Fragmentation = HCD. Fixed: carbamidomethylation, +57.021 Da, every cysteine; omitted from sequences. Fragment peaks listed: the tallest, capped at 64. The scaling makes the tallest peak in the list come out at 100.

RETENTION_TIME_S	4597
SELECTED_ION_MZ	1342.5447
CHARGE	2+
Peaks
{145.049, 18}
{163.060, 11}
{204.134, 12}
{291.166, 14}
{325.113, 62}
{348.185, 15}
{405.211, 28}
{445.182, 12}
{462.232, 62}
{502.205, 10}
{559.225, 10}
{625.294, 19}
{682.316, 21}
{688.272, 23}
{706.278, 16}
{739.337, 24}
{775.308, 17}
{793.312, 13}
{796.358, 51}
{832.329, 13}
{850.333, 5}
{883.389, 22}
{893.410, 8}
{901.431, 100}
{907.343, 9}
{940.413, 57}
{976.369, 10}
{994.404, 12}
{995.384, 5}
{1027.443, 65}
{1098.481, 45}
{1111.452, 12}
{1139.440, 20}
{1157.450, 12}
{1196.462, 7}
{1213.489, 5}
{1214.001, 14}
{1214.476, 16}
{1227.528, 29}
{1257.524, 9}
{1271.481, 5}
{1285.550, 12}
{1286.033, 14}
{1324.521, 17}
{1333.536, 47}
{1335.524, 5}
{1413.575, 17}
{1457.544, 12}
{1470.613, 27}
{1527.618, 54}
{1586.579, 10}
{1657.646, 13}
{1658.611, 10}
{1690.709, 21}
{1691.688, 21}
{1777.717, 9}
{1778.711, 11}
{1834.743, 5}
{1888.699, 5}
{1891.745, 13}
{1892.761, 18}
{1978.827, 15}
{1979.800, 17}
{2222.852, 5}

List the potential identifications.
GGGSGFGGESGGSYGGGEEASGSGGGYGGGSGK
Match probability: 99%

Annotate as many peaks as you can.
y2 204.134, y3 291.166, y4 348.185, y5 405.211, b6-H2O 445.182, y6 462.232, b7-H2O 502.205, b8-H2O 559.225, y7 625.294, y8 682.316, b9-H2O 688.272, b9 706.278, y9 739.337, b10-H2O 775.308, b10 793.312, y10 796.358, b11-H2O 832.329, b11 850.333, y11 883.389, b12 907.343, y12 940.413, b13-H2O 976.369, y13 1027.443, y14 1098.481, y27++ 1111.452, b14-H2O 1139.440, b14 1157.450, b15-H2O 1196.462, y29++ 1213.489, y29++ isotope 1214.001, b15 1214.476, y15 1227.528, b16 1271.481, precursor-H2O++ 1333.536, y17 1413.575, b18 1457.544, y18 1470.613, y19 1527.618, b19 1586.579, b20 1657.646, y20 1690.709, y21 1777.717, y21 isotope 1778.711, y22 1834.743, b23 1888.699, y23 1891.745, y23 isotope 1892.761, y24 1978.827, b27 2222.852